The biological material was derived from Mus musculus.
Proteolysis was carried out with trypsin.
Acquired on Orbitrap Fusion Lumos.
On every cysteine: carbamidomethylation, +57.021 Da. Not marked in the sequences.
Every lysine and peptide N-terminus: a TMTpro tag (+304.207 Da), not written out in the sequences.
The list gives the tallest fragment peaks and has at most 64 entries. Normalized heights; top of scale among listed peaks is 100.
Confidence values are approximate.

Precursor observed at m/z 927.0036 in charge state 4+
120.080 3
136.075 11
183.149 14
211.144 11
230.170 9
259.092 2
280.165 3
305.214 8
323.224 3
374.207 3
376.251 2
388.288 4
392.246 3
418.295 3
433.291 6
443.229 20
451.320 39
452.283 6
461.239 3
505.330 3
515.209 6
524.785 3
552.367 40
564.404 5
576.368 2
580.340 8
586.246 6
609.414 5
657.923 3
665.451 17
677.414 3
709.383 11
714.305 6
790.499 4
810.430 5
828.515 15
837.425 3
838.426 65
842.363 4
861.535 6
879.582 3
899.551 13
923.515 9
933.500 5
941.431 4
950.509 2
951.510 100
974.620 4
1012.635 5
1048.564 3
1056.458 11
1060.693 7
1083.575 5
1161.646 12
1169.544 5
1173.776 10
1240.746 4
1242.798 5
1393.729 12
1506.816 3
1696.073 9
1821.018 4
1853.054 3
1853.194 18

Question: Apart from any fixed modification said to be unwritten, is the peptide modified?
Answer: No.

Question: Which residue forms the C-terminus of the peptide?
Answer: Lysine [K].

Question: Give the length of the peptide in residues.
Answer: The peptide has 27 residues.

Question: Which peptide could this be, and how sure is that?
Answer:
1. FQEELPLYSIPSSNEAQQVDLLAYITK [99%]

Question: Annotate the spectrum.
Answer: [(451.320, "y1"), (552.367, "y2"), (665.451, "y3"), (828.515, "y4"), (899.551, "y5"), (1012.635, "y6"), (1240.746, "y8"), (452.283, "b1"), (580.340, "b2"), (709.383, "b3"), (838.426, "b4"), (951.510, "b5"), (1048.564, "b6"), (1161.646, "b7"), (933.500, "b5-H2O"), (1393.729, "b9-H2O"), (1506.816, "b10-H2O"), (810.430, "a4"), (923.515, "a5"), (183.149, "int(LP-CO)"), (211.144, "int(LP)"), (259.092, "int(EE)"), (374.207, "int(PLY)"), (461.239, "int(PLYS)"), (515.209, "int(PSSNE)"), (586.246, "int(PSSNEA)"), (120.080, "imm. F"), (136.075, "imm. Y"), (305.214, "cleaved tag")]
Likely co-fragmented peptide: SIATLAITTLLK [z=2] - b2 505.330, y2 564.404, b3 576.368, b4 677.414, b5 790.499, b6 861.535, y5 879.582, b7 974.620